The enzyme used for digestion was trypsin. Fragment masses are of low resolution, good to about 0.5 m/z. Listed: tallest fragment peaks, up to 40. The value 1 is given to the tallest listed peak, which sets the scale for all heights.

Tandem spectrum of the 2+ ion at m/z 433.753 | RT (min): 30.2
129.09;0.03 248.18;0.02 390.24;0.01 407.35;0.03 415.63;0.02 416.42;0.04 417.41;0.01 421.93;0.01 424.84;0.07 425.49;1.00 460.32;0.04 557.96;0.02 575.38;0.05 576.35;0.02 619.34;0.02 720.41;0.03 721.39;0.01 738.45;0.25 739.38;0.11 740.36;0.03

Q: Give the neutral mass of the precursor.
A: By the relation M = (m/z − 1.00728) × 2, M is 865.491 Da.

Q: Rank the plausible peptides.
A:
1. KYDVITK | 99%

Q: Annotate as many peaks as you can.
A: 129.09 -> y1-H2O; 248.18 -> y2; 407.35 -> b3; 424.84 -> p-H2O++; 460.32 -> y4; 575.38 -> y5; 576.35 -> y5 isotope; 619.34 -> b5; 738.45 -> y6; 739.38 -> y6 isotope

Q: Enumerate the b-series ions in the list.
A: b3 and b5.